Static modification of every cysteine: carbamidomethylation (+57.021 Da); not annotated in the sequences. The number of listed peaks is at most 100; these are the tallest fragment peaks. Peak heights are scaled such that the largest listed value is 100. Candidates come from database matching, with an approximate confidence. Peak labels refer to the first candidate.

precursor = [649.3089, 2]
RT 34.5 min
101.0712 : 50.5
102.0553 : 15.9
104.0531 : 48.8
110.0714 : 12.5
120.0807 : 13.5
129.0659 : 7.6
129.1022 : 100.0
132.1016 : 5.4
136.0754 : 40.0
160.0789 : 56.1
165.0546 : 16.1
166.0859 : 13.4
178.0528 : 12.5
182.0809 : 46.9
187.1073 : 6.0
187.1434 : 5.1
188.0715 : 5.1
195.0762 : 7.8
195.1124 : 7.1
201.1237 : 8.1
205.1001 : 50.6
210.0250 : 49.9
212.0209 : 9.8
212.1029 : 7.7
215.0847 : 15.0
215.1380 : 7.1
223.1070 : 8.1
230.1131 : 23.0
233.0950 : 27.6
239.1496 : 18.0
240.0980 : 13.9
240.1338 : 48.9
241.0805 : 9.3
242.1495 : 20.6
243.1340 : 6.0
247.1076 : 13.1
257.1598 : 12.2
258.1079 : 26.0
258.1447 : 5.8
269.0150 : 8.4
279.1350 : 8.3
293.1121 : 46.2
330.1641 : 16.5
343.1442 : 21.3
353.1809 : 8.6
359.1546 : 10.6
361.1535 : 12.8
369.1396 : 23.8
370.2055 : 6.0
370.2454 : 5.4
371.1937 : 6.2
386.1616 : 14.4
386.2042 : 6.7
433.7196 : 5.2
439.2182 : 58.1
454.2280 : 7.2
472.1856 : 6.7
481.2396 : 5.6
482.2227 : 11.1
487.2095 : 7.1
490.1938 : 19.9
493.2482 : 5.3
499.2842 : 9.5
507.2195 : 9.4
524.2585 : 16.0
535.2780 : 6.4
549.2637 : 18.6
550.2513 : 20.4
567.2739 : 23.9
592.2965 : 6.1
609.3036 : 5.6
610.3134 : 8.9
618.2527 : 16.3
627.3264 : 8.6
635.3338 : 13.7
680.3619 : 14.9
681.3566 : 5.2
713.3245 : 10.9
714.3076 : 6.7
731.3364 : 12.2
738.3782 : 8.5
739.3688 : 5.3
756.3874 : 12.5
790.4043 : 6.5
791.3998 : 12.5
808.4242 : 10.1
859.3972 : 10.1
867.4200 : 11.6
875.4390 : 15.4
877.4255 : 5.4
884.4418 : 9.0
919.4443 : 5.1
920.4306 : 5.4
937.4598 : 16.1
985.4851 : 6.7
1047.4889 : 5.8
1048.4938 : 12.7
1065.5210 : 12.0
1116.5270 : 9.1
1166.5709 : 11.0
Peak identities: y1 182.0809 | y3 439.2182 | y4 567.2739 | y5 680.3619 | y6 808.4242 | y7 937.4598 | y8 1065.5210 | y9 1166.5709 | b2 233.0950 | b3 361.1535 | b4 490.1938 | b5 618.2527 | b6 731.3364 | b7 859.3972 | b9 1116.5270 | y2-H2O 293.1121 | y4-H2O 549.2637 | y4-NH3 550.2513 | y6-H2O 790.4043 | y6-NH3 791.3998 | y7-H2O 919.4443 | y7-NH3 920.4306 | y8-NH3 1048.4938 | y8-H2O^2 524.2585 | b2-H2O 215.0847 | b3-H2O 343.1442 | b4-H2O 472.1856 | b6-H2O 713.3245 | b6-NH3 714.3076 | a2 205.1001 | TQ-H2O internal 212.1029 | TQ internal 230.1131 | QE-H2O internal 240.0980 | KE-H2O internal 240.1338 | QI internal 242.1495 | QK internal 257.1598 | QE internal 258.1079 | KE internal 258.1447 | EQI-H2O internal 353.1809 | TQE internal 359.1546 | QIQ internal 370.2055 | IQK internal 370.2454 | EQI internal 371.1937 | QKE internal 386.2042 | IQKE internal 499.2842 | imm. Q 101.0712 | imm. E 102.0553 | imm. M 104.0531 | imm. Y 136.0754
Best candidate: MTQEQIQKEY
Confidence: firm
PTMs: none
Error: +1.0 ppm
Share of listed intensity explained: 58%
Backbone bonds with an ion: 8 of 9
Protein match: Unconventional myosin-VI (MYO6, Q9UM54)
Termini: one end was not made by the enzyme

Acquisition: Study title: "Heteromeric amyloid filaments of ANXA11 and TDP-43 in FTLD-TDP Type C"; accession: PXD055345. In terms of species, the sample is from Homo sapiens. Sample conditions: material: prefrontal cortex, sarkosyl-insoluble filament extract; clinical group: FTLD-TDP type C; extract: sarkosyl-insoluble, chymotrypsin digest; fraction: 1. Peptides were produced with chymotrypsin as the protease. Precursors were fragmented using HCD; instrument: Q Exactive Plus.